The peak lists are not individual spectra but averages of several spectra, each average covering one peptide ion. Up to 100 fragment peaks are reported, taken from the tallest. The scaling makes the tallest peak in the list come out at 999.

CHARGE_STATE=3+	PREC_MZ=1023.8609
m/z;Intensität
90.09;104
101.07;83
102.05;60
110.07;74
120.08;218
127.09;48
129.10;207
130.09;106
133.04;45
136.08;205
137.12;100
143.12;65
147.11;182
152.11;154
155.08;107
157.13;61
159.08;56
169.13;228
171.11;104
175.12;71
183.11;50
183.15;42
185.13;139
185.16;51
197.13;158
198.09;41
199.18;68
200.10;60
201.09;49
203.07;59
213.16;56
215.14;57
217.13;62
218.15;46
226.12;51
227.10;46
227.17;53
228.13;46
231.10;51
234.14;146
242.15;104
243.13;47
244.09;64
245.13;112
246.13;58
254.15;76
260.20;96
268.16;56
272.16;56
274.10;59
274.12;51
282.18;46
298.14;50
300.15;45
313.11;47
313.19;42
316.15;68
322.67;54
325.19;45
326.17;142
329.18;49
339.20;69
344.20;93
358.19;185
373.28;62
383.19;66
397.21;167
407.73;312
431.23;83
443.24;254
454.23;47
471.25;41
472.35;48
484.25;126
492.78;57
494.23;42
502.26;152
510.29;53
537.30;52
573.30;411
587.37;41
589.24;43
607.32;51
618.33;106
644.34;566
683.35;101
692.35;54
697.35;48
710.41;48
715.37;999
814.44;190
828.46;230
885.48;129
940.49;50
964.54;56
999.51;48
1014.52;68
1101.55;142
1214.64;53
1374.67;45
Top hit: K[+8.0142]FNQLATEIDNTVVLC[+58.0055]ISADLPFAQSR[+10.0083]
Conf.: 90%
Other possibilities: none
Mods: a heavy SILAC label on K1, carboxymethylation on C16 and a heavy SILAC label on R27
Elemental formula: C122[13C]12H215N29[15N]6O44S
Calculated monoisotopic mass: 3068.5608 Da
Bond coverage: 11 of 26
Protein: Thiol peroxidase (tpx, P0A862)
Position in protein: 67-93
Peak identities: 101.07 is immonium Q, 102.05 is immonium E, 120.08 is immonium F, 185.13 is y1, 254.15 is y2-H2O, 272.16 is y2, 274.10 is internal-SAD, 300.15 is internal-ADL, 313.19 is internal-QLA, 326.17 is internal-DLP, 358.19 is y6++, 383.19 is y3-NH3, 397.21 is internal-ADLP, 454.23 is y4-NH3, 471.25 is y4, 683.35 is b12-H2O++, 692.35 is b12++, 710.41 is b6, 715.37 is y6, 828.46 is y7, 940.49 is b8, 1014.52 is y9, 1101.55 is y10, 1214.64 is y11

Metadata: Sample origin: Escherichia coli. Which fragmentation method? HCD.